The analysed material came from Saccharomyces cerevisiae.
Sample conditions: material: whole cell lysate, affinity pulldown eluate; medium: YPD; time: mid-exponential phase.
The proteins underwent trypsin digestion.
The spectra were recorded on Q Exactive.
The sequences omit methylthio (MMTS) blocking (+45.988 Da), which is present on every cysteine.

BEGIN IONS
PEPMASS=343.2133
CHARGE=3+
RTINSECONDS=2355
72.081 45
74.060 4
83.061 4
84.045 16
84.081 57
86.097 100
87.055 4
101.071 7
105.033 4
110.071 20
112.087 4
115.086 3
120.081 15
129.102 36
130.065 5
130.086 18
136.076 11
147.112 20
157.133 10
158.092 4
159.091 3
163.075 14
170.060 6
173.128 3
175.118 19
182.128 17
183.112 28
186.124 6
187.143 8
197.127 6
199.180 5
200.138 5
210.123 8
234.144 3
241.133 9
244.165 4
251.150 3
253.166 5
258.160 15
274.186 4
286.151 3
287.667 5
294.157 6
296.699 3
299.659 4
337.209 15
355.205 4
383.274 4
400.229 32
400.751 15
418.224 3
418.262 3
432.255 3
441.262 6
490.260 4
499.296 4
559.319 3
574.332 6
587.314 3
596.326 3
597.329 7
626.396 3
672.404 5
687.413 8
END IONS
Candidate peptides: {"QVLIRPSSK": "about even", "QVLLRPSSK": "about even"}
Leucine and isoleucine cannot be told apart here.
Fragment matches for the leading candidate: 72.081 [Imm-V], 74.060 [y1++], 84.045 [Imm-Q-NH3], 84.081 [Imm-K-NH3], 86.097 [Imm-L/I], 101.071 [a1], 112.087 [Imm-R-NH3], 129.102 [y1-H2O], 130.086 [y1-NH3], 147.112 [y1], 200.138 [a2], 210.123 [b2-H2O], 234.144 [y2], 287.667 [y5++], 296.699 [b5-H2O++], 337.209 [precursor-H2O+++], 383.274 [internal LIR], 400.751 [y7++], 418.224 [y4], 432.255 [b8-H2O++], 441.262 [b8++], 574.332 [y5], 687.413 [y6]